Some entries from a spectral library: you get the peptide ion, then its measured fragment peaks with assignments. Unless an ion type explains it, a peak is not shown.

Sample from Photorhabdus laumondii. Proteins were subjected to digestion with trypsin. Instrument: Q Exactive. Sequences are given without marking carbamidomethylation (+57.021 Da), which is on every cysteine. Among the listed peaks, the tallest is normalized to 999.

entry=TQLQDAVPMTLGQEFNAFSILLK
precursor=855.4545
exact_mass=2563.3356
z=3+
756.389 = 999 b7
230.114 = 830 b2
1052.616 = 830 y9
1366.740 = 768 y12
312.138 = 591 internal PMT-H2O
905.540 = 577 y8
1181.657 = 574 y10
330.149 = 534 internal PMT
628.320 = 419 internal PMTLGQ
373.281 = 396 y3
739.364 = 392 b7-NH3
720.468 = 388 y6
657.321 = 365 b6
738.377 = 335 b7-H2O
573.397 = 333 y5
791.506 = 325 y7
260.197 = 294 y2
904.986 = 281 y16²⁺
906.555 = 280 y8+i
343.198 = 257 b3
315.130 = 255 internal QDA
229.101 = 232 internal PM
639.311 = 229 b6-H2O
1349.715 = 211 y12-NH3
1309.718 = 203 y11
186.088 = 189 internal GQ
428.214 = 186 internal LQDA
201.106 = 173 internal PM-CO
187.144 = 163 y3²⁺
215.139 = 162 internal TL
1479.820 = 161 y13
728.393 = 159 a7
646.358 = 157 y11-H2O²⁺
896.477 = 157 y16-NH3²⁺
586.285 = 147 b5
471.257 = 129 b4
486.365 = 124 y4
414.196 = 123 internal QDAV
1085.529 = 118 b10
895.982 = 117 y16-H2O²⁺
242.150 = 115 internal QL
1809.958 = 113 y16+i
1580.872 = 111 y14
357.177 = 111 internal LQD
443.231 = 110 internal PMTL
568.273 = 108 b5-H2O
1292.689 = 103 y11-NH3
1808.976 = 100 y16
500.251 = 92 internal PMTLG
286.145 = 92 internal DAV
400.219 = 84 internal TLGQ
370.211 = 84 internal QLQ
1067.520 = 79 b10-H2O
984.491 = 74 b9
314.208 = 74 internal SIL
299.172 = 72 internal LGQ
569.259 = 72 b5-NH3
212.104 = 69 b2-H2O
333.156 = 64 internal FNA
258.108 = 61 internal QE
262.120 = 60 internal FN
244.093 = 59 internal QD
985.483 = 54 b9+i
$$$$
Est. probability: 99%

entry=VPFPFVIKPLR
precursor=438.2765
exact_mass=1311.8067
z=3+
485.316 = 999 y8²⁺
217.134 = 584 internal PF-CO
245.129 = 357 internal PF
405.254 = 330 y10³⁺
558.851 = 292 y9²⁺
385.256 = 257 y3
969.626 = 226 y8
626.435 = 220 y5
725.503 = 165 y6
513.351 = 149 y4
344.197 = 149 b3
872.571 = 113 y7
120.081 = 91 immonium F
175.119 = 65 y1
169.134 = 62 a2
588.319 = 61 b5
607.378 = 51 y10²⁺
197.128 = 48 b2
363.255 = 40 y6²⁺
457.281 = 39 internal PFVI
489.253 = 34 internal PFPF
392.195 = 28 internal FPF
560.324 = 25 a5
193.132 = 19 y3²⁺
491.265 = 15 internal FPFV
701.403 = 14 internal PFPFVI
316.201 = 14 a3
242.187 = 13 internal IK
257.179 = 12 y4²⁺
342.180 = 12 internal PFP
$$$$
Est. probability: 99%

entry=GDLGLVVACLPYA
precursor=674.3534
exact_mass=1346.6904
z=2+
350.171 = 999 y3
456.245 = 226 b5
253.119 = 218 y2
331.144 = 200 internal VAC
343.161 = 193 b4
555.314 = 176 b6
136.076 = 172 immonium Y
428.251 = 152 a5
463.256 = 115 y4
284.197 = 107 internal LGL
286.140 = 90 b3
325.151 = 85 b4-H2O
444.227 = 85 internal VACL
527.324 = 82 a6
697.427 = 79 a8
383.265 = 77 internal LGLV
885.453 = 72 b9
270.181 = 67 internal GLV
345.159 = 64 internal ACL
537.304 = 56 b6-H2O
438.235 = 51 b5-H2O
133.043 = 49 immonium C(cam)
725.419 = 38 b8
654.383 = 35 b7
998.530 = 34 b10
430.214 = 30 internal VVAC
315.167 = 28 a4
369.250 = 26 internal GLVV
636.371 = 19 b7-H2O
374.206 = 19 internal LPY
$$$$
Est. probability: 99%

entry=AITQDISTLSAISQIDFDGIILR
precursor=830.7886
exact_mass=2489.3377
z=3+
948.517 = 999 y8
1061.602 = 523 y9
1276.692 = 498 y11
571.393 = 405 y5
833.490 = 325 y7
216.098 = 221 internal SQ
686.421 = 221 y6
1189.661 = 217 y10
401.287 = 176 y3
642.347 = 167 b6
185.129 = 158 b2
175.119 = 152 y1
529.261 = 141 b5
345.141 = 118 internal TQD
1012.534 = 112 b10-H2O
288.203 = 112 y2
1083.568 = 112 b11-H2O
812.417 = 103 b8-H2O
925.497 = 93 b9-H2O
230.114 = 79 internal TQ
1389.774 = 79 y12
1371.760 = 72 y12-H2O
1172.636 = 70 y10-NH3
943.502 = 66 b9
1259.675 = 65 y11-NH3
201.124 = 64 internal IS
458.225 = 61 internal ITQD
1030.543 = 55 b10
286.177 = 54 b3
329.182 = 54 internal ISQ
229.119 = 50 internal DI
729.375 = 49 b7
624.336 = 49 b6-H2O
357.177 = 49 internal QDI
1547.844 = 48 y14
944.518 = 46 b9+i
511.251 = 43 b5-H2O
444.208 = 42 internal QDIS
1101.581 = 42 b11
183.113 = 39 internal IS-H2O
272.161 = 37 internal LSA
244.093 = 36 internal QD
711.367 = 35 b7-H2O
586.324 = 34 y10-H2O²⁺
227.176 = 34 internal II
514.374 = 33 y4
197.129 = 32 internal IT-H2O
242.151 = 32 internal QI
311.172 = 31 internal ISQ-H2O
215.140 = 31 internal IT
254.150 = 31 internal LSA-H2O
$$$$
Est. probability: 99%

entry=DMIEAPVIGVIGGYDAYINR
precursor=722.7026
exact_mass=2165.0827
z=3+
1028.481 = 999 y9
247.075 = 391 b2
219.080 = 367 a2
971.459 = 349 y8
1141.566 = 315 y10
636.346 = 295 y5
751.373 = 249 y6
1297.656 = 172 y12
926.465 = 151 b9
565.312 = 147 y4
197.129 = 133 internal PV
914.438 = 132 y7
360.159 = 117 b3
169.134 = 109 internal PV-CO
402.247 = 107 y3
367.235 = 104 internal PVIG
560.239 = 104 b5
466.304 = 94 internal PVIGV
228.135 = 92 internal IN
175.119 = 91 y1
756.359 = 82 b7
310.213 = 81 internal PVI
289.163 = 79 y2
314.173 = 77 internal IEA
243.134 = 65 internal IE
489.202 = 64 b4
1025.532 = 61 b10
171.113 = 53 internal IG
270.181 = 52 internal VIG
1411.750 = 50 y13+i
1410.743 = 49 y13
268.166 = 48 internal APV
579.387 = 40 internal PVIGVI
657.290 = 36 b6
1240.644 = 33 y11
393.142 = 30 internal GGYD
272.137 = 29 y2-NH3
1011.446 = 29 y9-NH3
327.204 = 29 internal GVIG
200.139 = 29 internal IN-CO
869.447 = 28 b8
215.139 = 28 internal IE-CO
397.208 = 26 internal EAPV
$$$$
Est. probability: 99%

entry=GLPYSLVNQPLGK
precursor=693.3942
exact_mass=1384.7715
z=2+
955.557 = 999 y9
414.272 = 731 y4
608.341 = 606 y11²⁺
143.118 = 430 a2
755.442 = 416 y7
1118.622 = 386 y10
656.373 = 378 y6
204.135 = 325 y2
348.156 = 312 internal PYS
868.526 = 256 y8
136.076 = 223 immonium Y
599.337 = 190 y11-H2O²⁺
1215.677 = 185 y11
268.166 = 125 b3
171.113 = 121 b2
461.240 = 121 internal LPYS
330.145 = 118 internal PYS-H2O
129.103 = 107 y1-H2O
560.311 = 102 internal PYSLV
542.336 = 77 y5
147.113 = 75 y1
339.203 = 68 internal QPL
639.350 = 57 y6-NH3
186.124 = 51 y2-H2O
938.539 = 49 y9-NH3
317.219 = 49 y3
130.086 = 46 y1-NH3
937.544 = 38 y9-H2O
396.262 = 38 y4-H2O
674.353 = 33 internal PYSLVN
342.179 = 32 internal VNQ
$$$$
Est. probability: 99%